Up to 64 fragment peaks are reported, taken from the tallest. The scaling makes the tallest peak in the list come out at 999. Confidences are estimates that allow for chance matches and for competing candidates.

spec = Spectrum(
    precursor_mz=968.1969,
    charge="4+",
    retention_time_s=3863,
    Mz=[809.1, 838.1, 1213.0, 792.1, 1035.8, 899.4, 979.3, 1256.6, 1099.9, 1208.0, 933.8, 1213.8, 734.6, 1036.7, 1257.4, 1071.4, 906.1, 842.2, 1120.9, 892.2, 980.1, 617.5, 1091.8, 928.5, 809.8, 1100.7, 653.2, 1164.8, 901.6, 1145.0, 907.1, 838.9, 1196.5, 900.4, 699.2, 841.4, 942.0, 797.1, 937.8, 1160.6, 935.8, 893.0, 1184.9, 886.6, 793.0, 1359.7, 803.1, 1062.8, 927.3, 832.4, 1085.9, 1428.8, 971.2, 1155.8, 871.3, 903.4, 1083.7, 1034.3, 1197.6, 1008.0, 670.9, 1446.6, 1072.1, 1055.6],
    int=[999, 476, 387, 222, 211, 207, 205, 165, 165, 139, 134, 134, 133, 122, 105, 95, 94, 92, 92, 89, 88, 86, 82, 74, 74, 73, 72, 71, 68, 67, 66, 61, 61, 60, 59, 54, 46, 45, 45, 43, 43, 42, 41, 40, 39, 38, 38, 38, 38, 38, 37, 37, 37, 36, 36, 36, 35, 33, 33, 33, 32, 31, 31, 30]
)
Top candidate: YSPYSSSSSSYYSPEGALC[Carbamidomethyl]DVDAYGTVQLRPLH[Carbamidomethyl]R (30%); anything else (70%)
Assigned peaks:
617.5  y10^2
734.6  y12^2
792.1  y13^2
809.1  y21^3
838.1  y22^3
892.2  y23^3 or b17-H2O^2
899.4  y15^2
979.3  y16^2
1035.8  y17^2
1071.4  y18^2
1091.8  y29^3
1099.9  y19^2
1120.9  y30^3
1196.5  b11
1197.6  b11 isotope
1213.0  y21^2
1256.6  y22^2
1359.7  b12
1446.6  b13

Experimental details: The study covers Mus musculus and Rattus norvegicus. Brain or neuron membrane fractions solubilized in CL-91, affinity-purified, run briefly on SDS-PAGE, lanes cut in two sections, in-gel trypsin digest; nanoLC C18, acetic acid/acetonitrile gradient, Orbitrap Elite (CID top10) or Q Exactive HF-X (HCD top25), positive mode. Cleavage enzyme: trypsin. The fragment scans are low resolution (about ±0.5 m/z).